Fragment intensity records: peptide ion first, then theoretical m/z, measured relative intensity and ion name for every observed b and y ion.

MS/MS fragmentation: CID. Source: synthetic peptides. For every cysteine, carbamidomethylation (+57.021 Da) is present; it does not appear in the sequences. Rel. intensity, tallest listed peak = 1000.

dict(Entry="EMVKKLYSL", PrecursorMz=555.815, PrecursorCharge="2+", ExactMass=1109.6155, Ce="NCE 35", data={219.134: (493, "y2"), 261.090: (319, "b2"), 312.192: (3, "y5(2+)"), 360.159: (147, "b3"), 365.220: (21, "b6(2+)"), 376.239: (151, "y6(2+)"), 382.197: (218, "y3"), 425.773: (588, "y7(2+)"), 446.752: (81, "b7(2+)"), 488.254: (29, "b4"), 490.268: (1000, "b8(2+)"), 491.294: (979, "y8(2+)"), 495.281: (51, "y4"), 616.349: (82, "b5"), 623.376: (713, "y5"), 729.433: (201, "b6"), 751.471: (860, "y6"), 850.540: (730, "y7"), 892.496: (443, "b7"), 979.528: (77, "b8"), 981.580: (18, "y8")})

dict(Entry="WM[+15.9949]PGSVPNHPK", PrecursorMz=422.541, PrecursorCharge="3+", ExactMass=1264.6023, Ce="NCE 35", data={147.113: (4, "y1"), 191.116: (1, "y3(2+)"), 244.166: (84, "y2"), 248.137: (1, "y4(2+)"), 296.664: (969, "y5(2+)"), 334.122: (204, "b2"), 346.198: (23, "y6(2+)"), 381.224: (14, "y3"), 389.714: (9, "y7(2+)"), 431.175: (1, "b3"), 466.751: (1000, "y9(2+)"), 488.196: (17, "b4"), 495.267: (49, "y4"), 511.729: (54, "b9(2+)"), 540.269: (85, "y10(2+)"), 560.256: (11, "b10(2+)"), 575.228: (285, "b5"), 592.320: (884, "y5"), 674.297: (169, "b6"), 691.389: (6, "y6"), 771.349: (1, "b7"), 778.421: (6, "y7"), 835.442: (2, "y8"), 885.392: (2, "b8")})

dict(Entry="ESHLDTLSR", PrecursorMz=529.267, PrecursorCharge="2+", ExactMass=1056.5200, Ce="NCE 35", data={175.119: (16, "y1"), 217.082: (4, "b2"), 234.116: (1, "b4(2+)"), 262.151: (50, "y2"), 291.630: (1, "b5(2+)"), 296.158: (1, "y5(2+)"), 354.141: (66, "b3"), 375.235: (44, "y3"), 398.695: (1, "b7(2+)"), 421.230: (1000, "y7(2+)"), 442.211: (1, "b8(2+)"), 464.746: (205, "y8(2+)"), 467.225: (68, "b4"), 476.283: (193, "y4"), 582.252: (54, "b5"), 591.310: (506, "y5"), 683.299: (7, "b6"), 704.394: (363, "y6"), 796.384: (12, "b7"), 841.453: (29, "y7"), 883.416: (11, "b8"), 928.485: (2, "y8")})

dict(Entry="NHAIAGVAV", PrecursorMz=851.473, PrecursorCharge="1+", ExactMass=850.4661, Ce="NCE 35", data={252.109: (18, "b2"), 288.192: (11, "y3"), 323.146: (84, "b3"), 345.213: (2, "y4"), 416.250: (4, "y5"), 436.230: (125, "b4"), 507.267: (143, "b5"), 529.334: (17, "y6"), 564.289: (107, "b6"), 600.372: (26, "y7"), 663.357: (1000, "b7"), 734.394: (598, "b8"), 737.430: (15, "y8")})

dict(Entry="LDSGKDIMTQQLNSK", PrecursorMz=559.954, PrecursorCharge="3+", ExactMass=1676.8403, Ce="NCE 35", data={229.118: (153, "b2"), 231.140: (1, "y4(2+)"), 234.145: (32, "y2"), 251.137: (7, "b5(2+)"), 316.150: (37, "b3"), 348.188: (108, "y3"), 359.198: (44, "y6(2+)"), 365.193: (6, "b7(2+)"), 373.172: (19, "b4"), 409.722: (173, "y7(2+)"), 430.713: (43, "b8(2+)"), 461.272: (187, "y4"), 475.242: (118, "y8(2+)"), 481.237: (82, "b9(2+)"), 501.267: (67, "b5"), 545.266: (174, "b10(2+)"), 589.298: (224, "y10(2+)"), 589.330: (224, "y5"), 609.295: (156, "b11(2+)"), 616.294: (36, "b6"), 653.345: (3, "y11(2+)"), 665.837: (128, "b12(2+)"), 681.856: (88, "y12(2+)"), 717.389: (239, "y6"), 722.859: (91, "b13(2+)"), 725.372: (1000, "y13(2+)"), 729.378: (85, "b7"), 766.375: (105, "b14(2+)"), 782.885: (251, "y14(2+)"), 818.437: (113, "y7"), 860.418: (117, "b8"), 949.477: (28, "y8"), 961.466: (29, "b9"), 1062.561: (1, "y9"), 1089.525: (12, "b10"), 1217.583: (4, "b11")})

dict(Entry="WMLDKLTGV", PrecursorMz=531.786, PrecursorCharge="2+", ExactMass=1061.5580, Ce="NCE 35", data={175.108: (92, "y2"), 259.171: (2, "y5(2+)"), 276.155: (88, "y3"), 318.127: (294, "b2"), 373.226: (3, "y7(2+)"), 389.239: (25, "y4"), 394.212: (1, "b6(2+)"), 431.211: (82, "b3"), 438.747: (4, "y8(2+)"), 444.736: (18, "b7(2+)"), 473.247: (54, "b8(2+)"), 517.334: (38, "y5"), 546.238: (17, "b4"), 632.361: (198, "y6"), 674.333: (16, "b5"), 745.445: (1000, "y7"), 787.417: (62, "b6"), 876.486: (76, "y8"), 888.465: (102, "b7"), 945.486: (32, "b8")})

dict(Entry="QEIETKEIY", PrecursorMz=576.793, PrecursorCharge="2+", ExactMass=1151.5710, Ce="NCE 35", data={182.081: (554, "y1"), 258.108: (140, "b2"), 295.165: (153, "y2"), 327.179: (15, "y5(2+)"), 371.193: (161, "b3"), 391.700: (12, "y6(2+)"), 424.208: (24, "y3"), 429.714: (79, "b7(2+)"), 448.242: (165, "y7(2+)"), 486.256: (1000, "b8(2+)"), 500.235: (95, "b4"), 552.303: (332, "y4"), 601.283: (116, "b5"), 653.350: (480, "y5"), 729.378: (44, "b6"), 782.393: (480, "y6"), 858.420: (225, "b7"), 895.477: (364, "y7"), 971.504: (620, "b8"), 1024.520: (7, "y8")})

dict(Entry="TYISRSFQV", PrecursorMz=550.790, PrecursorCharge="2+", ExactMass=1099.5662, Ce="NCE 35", data={246.145: (101, "y2"), 265.118: (524, "b2"), 311.171: (1, "b5(2+)"), 362.193: (5, "y6(2+)"), 378.202: (143, "b3"), 393.213: (54, "y3"), 418.735: (155, "y7(2+)"), 428.222: (19, "b7(2+)"), 465.234: (40, "b4"), 480.245: (58, "y4"), 492.251: (846, "b8(2+)"), 500.267: (32, "y8(2+)"), 621.336: (139, "b5"), 636.346: (83, "y5"), 708.367: (98, "b6"), 723.378: (517, "y6"), 836.462: (1000, "y7"), 855.436: (313, "b7"), 983.495: (79, "b8"), 999.526: (5, "y8")})

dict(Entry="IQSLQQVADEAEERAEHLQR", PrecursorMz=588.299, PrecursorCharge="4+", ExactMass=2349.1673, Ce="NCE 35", data={175.119: (3, "y1"), 185.112: (2, "y4(3+)"), 228.126: (3, "y5(3+)"), 242.150: (191, "b2"), 251.805: (1, "y6(3+)"), 277.164: (20, "y4(2+)"), 303.178: (4, "y2"), 303.839: (12, "y7(3+)"), 329.182: (56, "b3"), 341.685: (6, "y5(2+)"), 346.853: (10, "y8(3+)"), 377.204: (18, "y6(2+)"), 389.867: (14, "y9(3+)"), 413.546: (26, "y10(3+)"), 416.262: (19, "y3"), 442.266: (32, "b4"), 455.254: (33, "y7(2+)"), 456.560: (19, "y11(3+)"), 494.903: (68, "y12(3+)"), 518.582: (152, "y13(3+)"), 519.776: (104, "y8(2+)"), 551.604: (55, "y14(3+)"), 553.320: (56, "y4"), 570.325: (78, "b5"), 584.297: (2, "y9(2+)"), 594.291: (8, "y15(3+)"), 619.815: (77, "y10(2+)"), 636.977: (160, "y16(3+)"), 674.672: (191, "y17(3+)"), 682.363: (26, "y5"), 684.337: (150, "y11(2+)"), 698.383: (359, "b6"), 741.850: (456, "y12(2+)"), 753.400: (21, "y6"), 777.369: (1000, "y13(2+)"), 797.452: (34, "b7"), 826.903: (265, "y14(2+)"), 868.489: (8, "b8"), 890.932: (249, "y15(2+)"), 899.434: (8, "b16(2+)"), 967.964: (8, "b17(2+)"), 983.516: (5, "b9"), 1011.504: (11, "y17(2+)"), 1038.544: (1, "y8"), 1112.558: (2, "b10"), 1167.587: (1, "y9"), 1183.595: (1, "b11"), 1238.624: (1, "y10"), 1441.681: (1, "b13")})

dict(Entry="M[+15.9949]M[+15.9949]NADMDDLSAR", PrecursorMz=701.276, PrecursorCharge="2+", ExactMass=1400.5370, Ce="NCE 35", data={246.156: (107, "y2"), 295.078: (213, "b2"), 333.188: (349, "y3"), 404.187: (15, "y7(2+)"), 409.121: (101, "b3"), 446.272: (351, "y4"), 461.700: (12, "y8(2+)"), 480.158: (375, "b4"), 497.219: (38, "y9(2+)"), 554.240: (66, "y10(2+)"), 561.299: (361, "y5"), 595.185: (288, "b5"), 627.758: (105, "y11(2+)"), 676.326: (620, "y6"), 726.226: (130, "b6"), 807.367: (573, "y7"), 841.253: (153, "b7"), 922.393: (1000, "y8"), 956.279: (189, "b8"), 993.431: (481, "y9"), 1069.364: (85, "b9"), 1107.474: (772, "y10"), 1156.396: (47, "b10"), 1227.433: (91, "b11"), 1254.509: (93, "y11")})